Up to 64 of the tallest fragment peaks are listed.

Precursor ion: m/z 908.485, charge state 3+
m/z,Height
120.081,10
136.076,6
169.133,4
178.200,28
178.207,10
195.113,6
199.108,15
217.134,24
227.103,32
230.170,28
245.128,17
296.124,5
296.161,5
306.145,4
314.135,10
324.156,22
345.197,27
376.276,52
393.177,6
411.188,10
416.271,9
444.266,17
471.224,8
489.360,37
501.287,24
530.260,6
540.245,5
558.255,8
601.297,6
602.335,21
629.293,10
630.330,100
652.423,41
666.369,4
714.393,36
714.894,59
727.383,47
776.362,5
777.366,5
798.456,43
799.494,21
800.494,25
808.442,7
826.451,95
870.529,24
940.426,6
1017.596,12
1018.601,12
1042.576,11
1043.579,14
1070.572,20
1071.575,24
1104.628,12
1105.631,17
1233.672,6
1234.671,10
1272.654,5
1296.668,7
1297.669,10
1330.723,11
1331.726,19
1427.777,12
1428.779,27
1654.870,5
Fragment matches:
ion	m/z
imm F	120.081
imm Y	136.076
internal-PP	195.113
internal-EP-CO	199.108
internal-PF-CO	217.134
internal-EP	227.103
cleaved tag	230.170
internal-PF	245.128
internal-PES-H2O	296.124
internal-SFA	306.145
internal-PES	314.135
internal-PEP	324.156
b1+	345.197
y1+	376.276
internal-PPES	411.188
a2+	416.271
b2+	444.266
internal-PFPE	471.224
y2+	489.360
b3+	501.287
internal-PPESF	558.255
a4+	602.335
internal-PPESFA	629.293
b4+	630.330
y3+	652.423
y10++	714.393
y10++ M+1	714.894
b5+	727.383
a6+	798.456
y4+	799.494
b6-H2O+	808.442
b6+	826.451
y5+	870.529
y6+	1017.596
y6+ M+1	1018.601
a8+	1042.576
a8+ M+1	1043.579
b8+	1070.572
b8+ M+1	1071.575
y7+	1104.628
y8+	1233.672
b10+	1296.668
b10+ M+1	1297.669
y9+	1330.723
y10+	1427.777
Candidate peptides: {"(+229.16)-DVGEPVPFPEPPESFAFYIK(+229.16)": "confident, 99%"}
Monoisotopic mass: 2722.4300 Da
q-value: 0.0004
Protein match: Leucine-rich PPR motif-containing protein, mitochondrial (Lrpprc, Q6PB66)
Protein's organism: Mus musculus
Precursor neutral mass: 2722.433 Da
Residues whose order the peaks leave open: P7-F8, P9-E10

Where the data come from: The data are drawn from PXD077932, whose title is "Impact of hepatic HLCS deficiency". Sample organism: Mus musculus. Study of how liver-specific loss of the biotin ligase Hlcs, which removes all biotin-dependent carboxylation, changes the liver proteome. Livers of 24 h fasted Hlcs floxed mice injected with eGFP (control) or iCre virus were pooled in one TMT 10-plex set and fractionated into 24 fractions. Recorded for this sample: run type: fraction series; material: liver; genotype: Hlcs floxed; time: 24 h fasted; tmt mix: eGFP-injected control and iCre-injected Hlcs liver knockout; fraction: 5. Cleaved with trypsin. Acquired on Orbitrap Fusion Lumos with HCD.